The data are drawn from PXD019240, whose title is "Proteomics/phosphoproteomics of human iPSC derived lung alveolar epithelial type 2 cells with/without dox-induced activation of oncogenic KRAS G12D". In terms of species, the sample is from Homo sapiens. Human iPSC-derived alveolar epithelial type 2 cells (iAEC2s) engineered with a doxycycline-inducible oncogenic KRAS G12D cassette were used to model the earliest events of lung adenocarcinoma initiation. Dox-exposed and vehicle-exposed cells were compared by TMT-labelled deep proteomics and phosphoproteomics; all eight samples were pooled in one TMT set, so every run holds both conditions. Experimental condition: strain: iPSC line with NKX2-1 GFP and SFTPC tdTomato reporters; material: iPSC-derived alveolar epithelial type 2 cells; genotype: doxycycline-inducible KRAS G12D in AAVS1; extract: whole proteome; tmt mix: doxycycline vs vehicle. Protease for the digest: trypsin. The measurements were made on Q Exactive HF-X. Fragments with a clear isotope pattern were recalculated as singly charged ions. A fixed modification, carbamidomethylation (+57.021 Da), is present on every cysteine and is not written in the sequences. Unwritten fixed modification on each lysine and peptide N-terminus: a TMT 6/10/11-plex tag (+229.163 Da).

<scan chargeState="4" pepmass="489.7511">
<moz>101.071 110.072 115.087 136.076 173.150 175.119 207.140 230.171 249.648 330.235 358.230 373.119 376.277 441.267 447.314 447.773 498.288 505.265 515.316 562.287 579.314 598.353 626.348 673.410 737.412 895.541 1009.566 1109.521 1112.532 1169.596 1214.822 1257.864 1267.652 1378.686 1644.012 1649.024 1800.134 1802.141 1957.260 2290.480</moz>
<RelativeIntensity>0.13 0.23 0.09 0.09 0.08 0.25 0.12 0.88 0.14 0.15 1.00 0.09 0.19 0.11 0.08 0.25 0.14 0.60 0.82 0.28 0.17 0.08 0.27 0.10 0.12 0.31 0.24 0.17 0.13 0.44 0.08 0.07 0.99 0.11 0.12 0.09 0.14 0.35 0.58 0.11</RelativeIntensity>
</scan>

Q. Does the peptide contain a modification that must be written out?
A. Yes. Modification entry: oxidation on M2.

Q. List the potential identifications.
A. QM[+15.9949]GQPCDAYQKR
Estimated confidence: very high, 99%

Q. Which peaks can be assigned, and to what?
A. 101.071 (imm(Q)) | 136.076 (imm(Y)) | 175.119 (y1) | 230.171 (cleaved tag) | 330.235 (a1) | 358.230 (b1) | 373.119 (int. PCD) | 441.267 (b2-CH4SO) | 447.773 (y5++) | 498.288 (b3-CH4SO) | 505.265 (b2) | 562.287 (b3) | 626.348 (b4-CH4SO) | 1009.566 (y6) | 1169.596 (y7)

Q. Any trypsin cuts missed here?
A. 1, namely after K11.